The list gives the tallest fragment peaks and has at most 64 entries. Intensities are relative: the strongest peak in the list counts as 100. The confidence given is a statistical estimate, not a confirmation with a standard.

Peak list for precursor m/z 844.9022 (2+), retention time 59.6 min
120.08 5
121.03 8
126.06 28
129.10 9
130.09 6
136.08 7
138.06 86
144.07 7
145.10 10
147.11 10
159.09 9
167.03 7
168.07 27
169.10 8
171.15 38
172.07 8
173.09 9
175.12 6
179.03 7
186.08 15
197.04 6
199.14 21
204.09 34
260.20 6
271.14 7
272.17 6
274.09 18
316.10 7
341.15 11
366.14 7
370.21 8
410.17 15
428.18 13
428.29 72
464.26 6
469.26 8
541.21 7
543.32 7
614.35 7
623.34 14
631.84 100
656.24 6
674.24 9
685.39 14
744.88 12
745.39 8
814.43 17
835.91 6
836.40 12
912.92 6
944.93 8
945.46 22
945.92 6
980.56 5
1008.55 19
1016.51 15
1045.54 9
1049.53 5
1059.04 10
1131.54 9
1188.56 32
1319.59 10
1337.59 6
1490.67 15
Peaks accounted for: 147.11 (y1 +K), 260.20 (y2 +I), 428.29 (y4 +PA), 543.32 (y5 +D), 614.35 (y6 +A), 685.39 (y7 +A), 814.43 (y8 +E), 1016.51 (y10 +AM), 1131.54 (y11 +D), 1188.56 (y12 +G), 1319.59 (y13 +M), 1490.67 (y15 +GN), 199.14 (b2 +VV), 370.21 (b4 +GN), 129.10 (y1-H2O), 130.09 (y1-NH3), 171.15 (a2), 271.14 (internal VGN)
Ranked matches:
1. VVGNMGDAMEAADPAIK - near certain, 99%
Modifications: none | Precursor error: -0.6 ppm | Bonds covered: 12 of 16 | Protein: Vitellogenin domain-containing protein (pum2, A0A8C4GTF6) | Species: Dicentrarchus labrax | Precursor neutral mass: 1687.790 Da

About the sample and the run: The sample was taken from Dicentrarchus labrax. The proteins had been digested by trypsin. Mass spectrometer: Orbitrap Exploris 480.